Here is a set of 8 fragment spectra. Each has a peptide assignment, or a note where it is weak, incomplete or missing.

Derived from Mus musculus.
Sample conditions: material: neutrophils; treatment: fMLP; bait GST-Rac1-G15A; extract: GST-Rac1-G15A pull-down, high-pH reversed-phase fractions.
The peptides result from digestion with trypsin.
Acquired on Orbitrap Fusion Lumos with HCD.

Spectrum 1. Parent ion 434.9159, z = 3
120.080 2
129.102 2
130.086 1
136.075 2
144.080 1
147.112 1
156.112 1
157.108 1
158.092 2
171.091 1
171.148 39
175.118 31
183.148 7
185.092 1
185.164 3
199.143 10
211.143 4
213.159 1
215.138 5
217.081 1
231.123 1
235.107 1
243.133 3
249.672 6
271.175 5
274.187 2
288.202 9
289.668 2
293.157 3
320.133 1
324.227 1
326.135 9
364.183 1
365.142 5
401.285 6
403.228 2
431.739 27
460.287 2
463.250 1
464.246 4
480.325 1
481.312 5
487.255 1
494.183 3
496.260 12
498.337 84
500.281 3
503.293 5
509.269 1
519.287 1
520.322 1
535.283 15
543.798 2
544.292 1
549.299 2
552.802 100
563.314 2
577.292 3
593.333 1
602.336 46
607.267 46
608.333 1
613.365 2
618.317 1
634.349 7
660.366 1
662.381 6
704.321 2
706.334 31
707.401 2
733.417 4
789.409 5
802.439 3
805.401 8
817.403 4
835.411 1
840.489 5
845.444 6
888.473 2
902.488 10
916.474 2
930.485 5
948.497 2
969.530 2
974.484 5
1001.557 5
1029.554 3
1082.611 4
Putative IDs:
1. VVLEGGIDPILR plus a sodium ion in place of a proton (+21.982 Da), site not determined (prob. 90%)
Fragment ions:
- y1, 175.12
- y2, 288.20
- y3, 401.29
- y4, 498.34
- y4++, 249.67
- y5, 613.37
- y8, 840.49
- y9++, 496.26
- y10++, 552.80
- y11++, 602.34
- b2, 199.14
- b4, 463.25
- b6, 577.29
- b8, 805.40
- y1-H2O, 157.11
- y1-NH3, 158.09
- y2-NH3, 271.18
- y4-H2O, 480.33
- y4-NH3, 481.31
- y9-NH3, 974.48
- y9-H2O++, 487.26
- y10-H2O++, 543.80
- y10-NH3++, 544.29
- y11-H2O++, 593.33
- a2, 171.15
- a6, 549.30
- int. PI-CO, 183.15
- int. VL-CO, 185.16
- int. PI, 211.14
- int. VL, 213.16
- int. PIL, 324.23
- int. VLE[+21.9819], 364.18

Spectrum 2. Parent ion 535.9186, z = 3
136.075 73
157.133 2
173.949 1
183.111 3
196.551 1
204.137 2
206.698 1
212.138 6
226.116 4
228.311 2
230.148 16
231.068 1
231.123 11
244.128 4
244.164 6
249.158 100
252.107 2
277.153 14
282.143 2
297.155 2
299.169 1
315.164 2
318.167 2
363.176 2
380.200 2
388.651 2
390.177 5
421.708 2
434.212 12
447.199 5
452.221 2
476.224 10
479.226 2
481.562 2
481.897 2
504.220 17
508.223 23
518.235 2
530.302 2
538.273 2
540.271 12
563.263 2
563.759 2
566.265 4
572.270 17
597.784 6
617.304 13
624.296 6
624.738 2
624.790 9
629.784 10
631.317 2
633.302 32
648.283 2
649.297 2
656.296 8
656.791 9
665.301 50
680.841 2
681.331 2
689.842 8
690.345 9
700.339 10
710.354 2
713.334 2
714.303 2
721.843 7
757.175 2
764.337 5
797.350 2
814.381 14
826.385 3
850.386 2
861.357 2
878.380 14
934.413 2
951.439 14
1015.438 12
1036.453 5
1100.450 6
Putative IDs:
1. YIADKHNM[+15.9949]VGGC[+57.0215]PK (prob. 75%)
2. anything else (prob. 25%)
Fragment ions:
- y2, 244.16
- y5, 518.24
- y6, 617.30
- y7, 764.34
- y8, 878.38
- y9, 1015.44
- y9++, 508.22
- y10++, 572.27
- y11++, 629.78
- y12++, 665.30
- y13++, 721.84
- y13+++, 481.56
- b2, 277.15
- b7++, 421.71
- y7-CH4SO, 700.34
- y8-CH4SO, 814.38
- y8-NH3, 861.36
- y9-CH4SO, 951.44
- y9-CH4SO++, 476.22
- y10-CH4SO++, 540.27
- y10-NH3++, 563.76
- y11-CH4SO++, 597.78
- y12-CH4SO++, 633.30
- y12-H2O++, 656.30
- y12-NH3++, 656.79
- y13-CH4SO++, 689.84
- y13-NH3++, 713.33
- b6-H2O, 710.35
- a2, 249.16
- int. DK, 244.13
- int. HN, 252.11
- int. ADK, 315.16
- int. KHN, 380.20
- int. ADKH, 452.22
- Y immonium, 136.08
- y13+++ 13C, 481.90
- y13-CH4SO++ 13C, 690.35

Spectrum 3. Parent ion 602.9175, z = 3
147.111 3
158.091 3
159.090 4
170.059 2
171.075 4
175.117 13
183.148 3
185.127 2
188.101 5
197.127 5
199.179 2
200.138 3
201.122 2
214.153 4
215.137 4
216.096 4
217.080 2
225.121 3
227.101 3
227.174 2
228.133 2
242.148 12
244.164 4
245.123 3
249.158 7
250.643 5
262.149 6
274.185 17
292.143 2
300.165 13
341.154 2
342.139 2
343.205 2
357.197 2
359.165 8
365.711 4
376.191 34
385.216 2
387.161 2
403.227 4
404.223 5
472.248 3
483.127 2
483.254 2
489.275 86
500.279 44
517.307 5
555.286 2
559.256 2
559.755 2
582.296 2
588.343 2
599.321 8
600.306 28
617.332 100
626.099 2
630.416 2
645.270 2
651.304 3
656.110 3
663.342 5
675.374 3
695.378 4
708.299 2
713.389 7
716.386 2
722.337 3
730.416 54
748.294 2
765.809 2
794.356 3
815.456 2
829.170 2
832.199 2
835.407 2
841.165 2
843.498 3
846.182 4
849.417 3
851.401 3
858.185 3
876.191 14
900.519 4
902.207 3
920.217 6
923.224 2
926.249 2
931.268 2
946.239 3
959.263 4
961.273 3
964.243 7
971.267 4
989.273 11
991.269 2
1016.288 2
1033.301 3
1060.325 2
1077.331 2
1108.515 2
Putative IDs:
1. NTDGSTDYGILQINSR plus an iron(III) ion in place of three protons (+52.911 Da), site not determined (prob. 90%)
Fragment ions:
- y1, 175.12
- y2, 262.15
- y3, 376.19
- y4, 489.28
- y5, 617.33
- y6, 730.42
- y6++, 365.71
- y7, 843.50
- y8, 900.52
- b2, 216.10
- b9, 964.24
- b10, 1077.33
- y1-NH3, 158.09
- y2-NH3, 245.12
- y3-NH3, 359.17
- y4-NH3, 472.25
- y5-H2O, 599.32
- y5-NH3, 600.31
- y5-H2O++, 300.17
- y6-NH3, 713.39
- y6-NH3++, 357.20
- b9-H2O, 946.24
- a2, 188.10
- int. IL-CO, 199.18
- int. IN-CO, 200.14
- int. LQ-CO, 214.15
- int. TD, 217.08
- int. IL, 227.17
- int. IN, 228.13
- int. LQ, 242.15

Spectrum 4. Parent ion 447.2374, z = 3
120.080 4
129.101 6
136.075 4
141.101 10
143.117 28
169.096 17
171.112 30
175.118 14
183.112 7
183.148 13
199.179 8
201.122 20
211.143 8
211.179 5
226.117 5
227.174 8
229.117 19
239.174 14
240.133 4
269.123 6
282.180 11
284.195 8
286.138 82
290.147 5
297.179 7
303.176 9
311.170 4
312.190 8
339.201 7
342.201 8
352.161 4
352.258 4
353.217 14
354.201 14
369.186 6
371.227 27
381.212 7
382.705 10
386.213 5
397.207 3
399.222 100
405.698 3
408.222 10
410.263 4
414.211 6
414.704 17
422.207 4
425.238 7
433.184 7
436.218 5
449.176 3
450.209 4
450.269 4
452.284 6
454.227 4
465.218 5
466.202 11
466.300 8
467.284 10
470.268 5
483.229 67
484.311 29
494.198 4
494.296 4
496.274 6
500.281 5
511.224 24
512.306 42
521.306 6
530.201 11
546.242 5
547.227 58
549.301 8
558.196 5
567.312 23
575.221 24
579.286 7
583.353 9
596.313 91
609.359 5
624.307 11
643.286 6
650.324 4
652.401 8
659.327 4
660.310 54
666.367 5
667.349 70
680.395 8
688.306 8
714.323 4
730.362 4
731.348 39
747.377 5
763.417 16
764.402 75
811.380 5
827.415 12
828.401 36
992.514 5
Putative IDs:
1. IGLDLPALN[-17.0265]M[+15.9949]QR (prob. 60%)
2. IGLDLPALNM[+15.9949]Q[-17.0265]R (prob. 15%)
3. anything else (prob. 25%)
These differ only in where the modification sits.
Fragment ions under the best match:
- y1, 175.12
- y2, 303.18
- y3, 450.21
- y4, 547.23
- y5, 660.31
- y6, 731.35
- y7, 828.40
- y7++, 414.70
- b2, 171.11
- b3, 284.20
- b4, 399.22
- b5, 512.31
- b6, 609.36
- b7, 680.40
- y3-CH4SO, 386.21
- y3-NH3, 433.18
- y4-CH4SO, 483.23
- y4-NH3, 530.20
- y5-CH4SO, 596.31
- y5-NH3, 643.29
- y6-CH4SO, 667.35
- y6-NH3, 714.32
- y7-CH4SO, 764.40
- y7-NH3, 811.38
- y7-CH4SO++, 382.71
- y9-CH4SO, 992.51
- b4-H2O, 381.21
- b5-H2O, 494.30
- a2, 143.12
- a4, 371.23
- a5, 484.31
- a7, 652.40
- int. LPA, 282.18
- int. GLD, 286.14
- int. LDL, 342.20
- int. DLPA, 397.21

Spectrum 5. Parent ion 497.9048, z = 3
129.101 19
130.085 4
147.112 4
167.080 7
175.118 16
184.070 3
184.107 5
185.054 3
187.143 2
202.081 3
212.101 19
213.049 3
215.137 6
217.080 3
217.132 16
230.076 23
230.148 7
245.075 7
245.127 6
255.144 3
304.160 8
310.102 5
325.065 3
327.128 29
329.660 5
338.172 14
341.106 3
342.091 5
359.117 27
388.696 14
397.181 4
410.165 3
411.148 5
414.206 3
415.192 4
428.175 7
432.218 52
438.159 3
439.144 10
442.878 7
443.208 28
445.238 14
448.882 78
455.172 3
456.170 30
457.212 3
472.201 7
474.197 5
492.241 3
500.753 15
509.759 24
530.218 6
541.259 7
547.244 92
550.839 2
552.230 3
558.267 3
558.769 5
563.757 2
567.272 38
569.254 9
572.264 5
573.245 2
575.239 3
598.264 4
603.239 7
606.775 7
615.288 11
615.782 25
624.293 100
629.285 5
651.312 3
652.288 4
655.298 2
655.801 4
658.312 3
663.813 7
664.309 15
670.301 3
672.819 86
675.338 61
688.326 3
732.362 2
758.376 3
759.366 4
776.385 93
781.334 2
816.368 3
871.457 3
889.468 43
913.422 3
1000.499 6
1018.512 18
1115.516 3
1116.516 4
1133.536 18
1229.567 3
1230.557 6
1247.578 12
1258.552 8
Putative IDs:
1. FPNDQ[+0.9840]LTKDQER (prob. 99%)
Modified residues: deamidation on Q5 | Mass error: -5.1 ppm | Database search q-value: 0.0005 | Residues the ladder does not order: none
Fragment ions:
- y1, 175.12
- y2, 304.16
- y3, 432.22
- y4, 547.24
- y5, 675.34
- y5++, 338.17
- y6, 776.39
- y6++, 388.70
- y7, 889.47
- y7++, 445.24
- y8, 1018.51
- y8++, 509.76
- y9, 1133.54
- y9++, 567.27
- y10, 1247.58
- y10++, 624.29
- y11++, 672.82
- y11+++, 448.88
- b2, 245.13
- b4, 474.20
- b5, 603.24
- y3-H2O, 414.21
- y3-NH3, 415.19
- y4-NH3, 530.22
- y5-NH3, 658.31
- y5-NH3++, 329.66
- y6-H2O, 758.38
- y6-NH3, 759.37
- y7-H2O, 871.46
- y8-H2O, 1000.50
- y8-H2O++, 500.75
- y9-H2O, 1115.52
- y9-NH3, 1116.52
- y9-H2O++, 558.27
- y10-H2O, 1229.57
- y10-NH3, 1230.56
- y10-H2O++, 615.29
- y10-NH3++, 615.78
- y11-H2O++, 663.81
- y11-NH3++, 664.31
- a2, 217.13
- a5, 575.24
- int. PN-CO, 184.11
- int. LT-CO, 187.14
- int. ND-CO, 202.08
- int. PN, 212.10
- int. LT, 215.14
- int. DQ[+0.9840]-CO, 217.08
- int. ND, 230.08
- int. TK, 230.15
- int. DQ[+0.9840], 245.08
- int. PND, 327.13
- int. NDQ[+0.9840], 359.12
- int. PNDQ[+0.9840], 456.17
- int. NDQ[+0.9840]L, 472.20
- int. PNDQ[+0.9840]L, 569.25
- int. PNDQ[+0.9840]LT, 670.30

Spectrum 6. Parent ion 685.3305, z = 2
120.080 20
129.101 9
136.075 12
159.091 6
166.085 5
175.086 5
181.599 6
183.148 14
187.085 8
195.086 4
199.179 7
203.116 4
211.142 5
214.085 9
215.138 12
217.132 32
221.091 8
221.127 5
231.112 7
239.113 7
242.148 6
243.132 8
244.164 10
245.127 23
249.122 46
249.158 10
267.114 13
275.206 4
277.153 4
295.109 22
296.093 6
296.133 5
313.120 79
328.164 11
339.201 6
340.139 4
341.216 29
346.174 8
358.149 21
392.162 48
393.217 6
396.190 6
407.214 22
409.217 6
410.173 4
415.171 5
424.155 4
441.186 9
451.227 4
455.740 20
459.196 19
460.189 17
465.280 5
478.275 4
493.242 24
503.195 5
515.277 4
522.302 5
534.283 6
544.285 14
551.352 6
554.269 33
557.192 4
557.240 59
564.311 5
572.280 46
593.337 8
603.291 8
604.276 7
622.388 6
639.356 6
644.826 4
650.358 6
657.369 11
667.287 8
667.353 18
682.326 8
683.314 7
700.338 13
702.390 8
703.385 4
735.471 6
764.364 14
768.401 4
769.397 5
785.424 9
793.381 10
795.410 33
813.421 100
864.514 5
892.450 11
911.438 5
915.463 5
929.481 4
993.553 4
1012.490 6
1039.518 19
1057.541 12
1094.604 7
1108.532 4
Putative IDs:
1. YGHTLIQPFM[+15.9949]F (prob. 98%)
Modified residues: oxidation on M10 | Mass error: -5.3 ppm | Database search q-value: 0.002 | Residues the ladder does not order: Y1-G2, I6-Q7
Fragment ions:
- y1, 166.09
- y2, 313.12
- y3, 460.19
- y4, 557.24
- b2, 221.09
- b3, 358.15
- b4, 459.20
- b5, 572.28
- b7, 813.42
- b7++, 407.21
- b8++, 455.74
- b9, 1057.54
- y2-CH4SO, 249.12
- y2-H2O, 295.11
- y3-CH4SO, 396.19
- y4-CH4SO, 493.24
- b3-H2O, 340.14
- b4-H2O, 441.19
- b5-H2O, 554.27
- b6-H2O, 667.35
- b7-H2O, 795.41
- a5, 544.29
- a7, 785.42
- int. GH, 195.09
- int. TL, 215.14
- int. PF-CO, 217.13
- int. HT, 239.11
- int. IQ, 242.15
- int. PF, 245.13
- int. GHT, 296.13
- int. IQP, 339.20
- int. PFM[+15.9949], 392.16
- int. GHTL, 409.22
- int. HTLI, 465.28
- F immonium, 120.08
- Y immonium, 136.08

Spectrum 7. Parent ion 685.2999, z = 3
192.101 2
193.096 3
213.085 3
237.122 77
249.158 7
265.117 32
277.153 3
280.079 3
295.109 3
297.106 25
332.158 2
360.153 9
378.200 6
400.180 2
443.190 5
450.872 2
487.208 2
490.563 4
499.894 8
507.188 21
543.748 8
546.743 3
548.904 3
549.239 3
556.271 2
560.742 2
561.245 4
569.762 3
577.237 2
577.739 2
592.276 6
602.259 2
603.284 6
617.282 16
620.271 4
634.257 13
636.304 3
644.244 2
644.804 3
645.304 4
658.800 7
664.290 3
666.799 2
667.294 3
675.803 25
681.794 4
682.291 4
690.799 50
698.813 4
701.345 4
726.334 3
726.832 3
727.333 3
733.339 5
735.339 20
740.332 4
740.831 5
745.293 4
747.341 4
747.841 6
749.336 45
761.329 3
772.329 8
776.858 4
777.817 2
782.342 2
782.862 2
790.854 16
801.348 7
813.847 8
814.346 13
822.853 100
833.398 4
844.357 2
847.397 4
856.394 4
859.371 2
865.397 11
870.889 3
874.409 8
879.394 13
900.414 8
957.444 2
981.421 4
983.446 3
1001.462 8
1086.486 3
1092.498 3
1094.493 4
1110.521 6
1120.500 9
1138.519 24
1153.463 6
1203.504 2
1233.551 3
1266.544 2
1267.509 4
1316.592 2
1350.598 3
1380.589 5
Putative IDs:
1. TYLNGDHVTHPDFM[+15.9949]LYD (prob. 99%)
Modified residues: oxidation on M14 | Mass error: -5.3 ppm | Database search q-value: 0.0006 | Residues the ladder does not order: T1-Y2, N4-D6, P11-D12, Y16-D17
Fragment ions:
- y2, 297.11
- y9++, 577.74
- b2, 265.12
- b3, 378.20
- b6, 664.29
- b7, 801.35
- b8, 900.41
- b9, 1001.46
- b10, 1138.52
- b10++, 569.76
- b12, 1350.60
- b12++, 675.80
- b13++, 749.34
- b14++, 822.85
- b15++, 879.39
- b9-H2O, 983.45
- b10-H2O, 1120.50
- b10-NH3++, 561.25
- b12-H2O++, 666.80
- b12-NH3++, 667.29
- b13-H2O++, 740.33
- b14-H2O++, 813.85
- b14-NH3++, 814.35
- b15-NH3++, 870.89
- a2, 237.12
- a10, 1110.52
- int. PD, 213.09
- int. YL-CO, 249.16
- int. YL, 277.15
- int. FM[+15.9949], 295.11
- int. PDF, 360.15
- int. LNGD, 400.18
- int. PDFM[+15.9949], 507.19
- int. PDFM[+15.9949]L, 620.27
- b13-H2O++ 13C, 740.83

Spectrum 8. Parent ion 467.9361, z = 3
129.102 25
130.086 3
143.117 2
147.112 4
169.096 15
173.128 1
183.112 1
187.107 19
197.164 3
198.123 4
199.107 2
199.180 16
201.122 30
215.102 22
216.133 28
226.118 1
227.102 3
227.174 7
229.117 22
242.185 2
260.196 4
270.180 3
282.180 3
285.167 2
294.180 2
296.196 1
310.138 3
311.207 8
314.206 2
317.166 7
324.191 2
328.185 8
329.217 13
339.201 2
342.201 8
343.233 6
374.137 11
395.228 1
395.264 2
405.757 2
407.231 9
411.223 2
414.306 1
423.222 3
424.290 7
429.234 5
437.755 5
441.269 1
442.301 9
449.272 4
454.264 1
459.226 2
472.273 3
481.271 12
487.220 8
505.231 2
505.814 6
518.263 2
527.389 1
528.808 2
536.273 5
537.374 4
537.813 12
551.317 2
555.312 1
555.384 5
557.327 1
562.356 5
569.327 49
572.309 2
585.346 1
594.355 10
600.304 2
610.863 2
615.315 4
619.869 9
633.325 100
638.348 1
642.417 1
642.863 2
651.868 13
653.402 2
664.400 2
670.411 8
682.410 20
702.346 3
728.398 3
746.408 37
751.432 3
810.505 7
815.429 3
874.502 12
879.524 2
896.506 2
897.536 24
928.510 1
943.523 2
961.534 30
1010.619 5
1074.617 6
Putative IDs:
1. VDLLSKLPEM[+15.9949]LK (prob. 75%)
2. anything else (prob. 25%)
Fragment ions:
- y1, 147.11
- y2, 260.20
- y3, 407.23
- y4, 536.27
- y5, 633.33
- y5++, 317.17
- y6, 746.41
- y7, 874.50
- y7++, 437.76
- y8, 961.53
- y8++, 481.27
- y9, 1074.62
- y9++, 537.81
- y10++, 594.36
- y11++, 651.87
- b2, 215.10
- b3, 328.19
- b4, 441.27
- y1-H2O, 129.10
- y1-NH3, 130.09
- y2-H2O, 242.19
- y3-CH4SO, 343.23
- y4-CH4SO, 472.27
- y4-H2O, 518.26
- y5-CH4SO, 569.33
- y5-H2O, 615.32
- y5-CH4SO++, 285.17
- y6-CH4SO, 682.41
- y6-H2O, 728.40
- y7-CH4SO, 810.51
- y7-CH4SO++, 405.76
- y8-CH4SO, 897.54
- y8-H2O, 943.52
- y8-CH4SO++, 449.27
- y9-CH4SO, 1010.62
- y9-CH4SO++, 505.81
- y9-H2O++, 528.81
- y10-CH4SO++, 562.36
- y10-H2O++, 585.35
- y11-CH4SO++, 619.87
- y11-H2O++, 642.86
- a2, 187.11
- int. LS-CO, 173.13
- int. LS-H2O, 183.11
- int. SK-H2O, 198.12
- int. PE-CO, 199.11
- int. LL-CO, 199.18
- int. LS, 201.12
- int. SK, 216.13
- int. PE, 227.10
- int. LL, 227.17
- int. DL, 229.12
- int. LLS-H2O, 296.20
- int. LSK-H2O, 311.21
- int. LLS, 314.21
- int. LSK, 329.22
- int. DLL, 342.20
- int. PEM[+15.9949], 374.14
- int. DLLS, 429.23
- int. LLSK, 442.30
- int. LPEM[+15.9949], 487.22